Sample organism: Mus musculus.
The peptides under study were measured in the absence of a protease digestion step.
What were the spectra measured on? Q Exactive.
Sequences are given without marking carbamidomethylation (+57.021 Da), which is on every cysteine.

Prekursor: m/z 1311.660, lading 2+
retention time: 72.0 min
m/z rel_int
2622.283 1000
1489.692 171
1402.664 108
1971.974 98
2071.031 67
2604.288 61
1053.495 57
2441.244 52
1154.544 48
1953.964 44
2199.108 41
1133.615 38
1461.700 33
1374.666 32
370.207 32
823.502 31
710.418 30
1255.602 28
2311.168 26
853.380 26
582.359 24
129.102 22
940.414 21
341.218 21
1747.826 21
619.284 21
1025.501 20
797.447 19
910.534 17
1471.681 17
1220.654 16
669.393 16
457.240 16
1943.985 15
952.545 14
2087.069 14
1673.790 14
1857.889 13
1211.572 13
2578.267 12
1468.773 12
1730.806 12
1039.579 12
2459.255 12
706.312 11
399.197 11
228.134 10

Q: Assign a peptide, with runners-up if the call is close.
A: [Acetyl]-AERGYSFSLTTFSPSGKLVQIEY, 0.99

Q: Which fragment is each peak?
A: LVQ internal (341.218), PSGK internal (370.207), b3 (399.197), PSGKLV internal (582.359), b5 (619.284), b6 (706.312), b7 (853.380), b8 (940.414), a9 (1025.501), b9 (1053.495), y10 (1133.615), b10 (1154.544), y11 (1220.654), b11 (1255.602), a12 (1374.666), b12 (1402.664), a13 (1461.700), y13 (1468.773), b13-H2O (1471.681), b13 (1489.692), b15 (1673.790), b16 (1730.806), a18 (1943.985), b18-H2O (1953.964), b18 (1971.974), b19 (2071.031), b20 (2199.108), b22 (2441.244)

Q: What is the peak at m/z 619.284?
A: The m/z 619.284 peak is b5, meaning the first 5 residues (AERGY), charge 1+.

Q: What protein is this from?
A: Proteasome subunit alpha type-2 (Psma2, P49722), residues 2 to 24.

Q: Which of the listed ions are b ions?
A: b3, b5, b6, b7, b8, b9, b10, b11, b12, b13, b15, b16, b18, b19, b20 and b22.

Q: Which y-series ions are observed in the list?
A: y10, y11 and y13.